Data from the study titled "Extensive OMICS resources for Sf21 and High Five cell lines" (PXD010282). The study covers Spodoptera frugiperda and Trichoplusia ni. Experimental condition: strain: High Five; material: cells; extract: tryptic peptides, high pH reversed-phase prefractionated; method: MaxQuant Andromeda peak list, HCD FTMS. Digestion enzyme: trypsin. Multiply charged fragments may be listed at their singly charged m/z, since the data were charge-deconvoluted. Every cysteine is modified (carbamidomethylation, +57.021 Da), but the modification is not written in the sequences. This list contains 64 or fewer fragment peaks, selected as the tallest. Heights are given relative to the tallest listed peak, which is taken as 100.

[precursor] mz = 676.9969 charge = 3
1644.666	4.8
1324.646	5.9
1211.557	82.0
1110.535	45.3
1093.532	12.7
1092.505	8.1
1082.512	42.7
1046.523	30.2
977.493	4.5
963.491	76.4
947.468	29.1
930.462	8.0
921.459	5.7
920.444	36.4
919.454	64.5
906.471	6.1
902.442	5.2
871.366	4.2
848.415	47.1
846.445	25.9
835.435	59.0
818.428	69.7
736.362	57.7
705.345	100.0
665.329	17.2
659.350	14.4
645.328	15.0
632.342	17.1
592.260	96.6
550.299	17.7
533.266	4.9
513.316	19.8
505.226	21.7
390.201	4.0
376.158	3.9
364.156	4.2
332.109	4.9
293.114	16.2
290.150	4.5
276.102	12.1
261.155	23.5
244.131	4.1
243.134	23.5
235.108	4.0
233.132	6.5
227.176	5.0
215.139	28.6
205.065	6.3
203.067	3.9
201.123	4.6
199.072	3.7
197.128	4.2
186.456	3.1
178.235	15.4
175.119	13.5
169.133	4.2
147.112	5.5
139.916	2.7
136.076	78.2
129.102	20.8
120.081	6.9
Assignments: F immonium = 120.081, y1-H2O = 129.102, Y immonium = 136.076, y1 = 147.112, int. LS = 201.123, int. SD = 203.067, int. EI-CO = 215.139, int. IL = 227.176, int. AY = 235.108, int. EI = 243.134, y2-NH3 = 244.131, y2 = 261.155, int. YE = 293.114, int. SDE = 332.109, y3 = 390.201, y4 = 505.226, b4 = 533.266, y5 = 592.260, b5 = 632.342, y6 = 705.345, y7 = 818.428, b7 = 848.415, b8 = 919.454, y8 = 947.468, b9 = 1082.512, y9 = 1110.535, b10 = 1211.557, b11 = 1324.646
Assignment: KFQEVSEAYEILSDENK [almost certain]
Formula: C89H137N21O33 | Theoretical neutral mass: 2027.9688 Da | Precursor mass error: +0.1 ppm | Share of listed intensity explained: 63% | Bonds covered: 12 of 16 | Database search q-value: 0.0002 | Observed mass: 2027.969 Da | Residues whose order the peaks leave open: K1-E4, S6-E7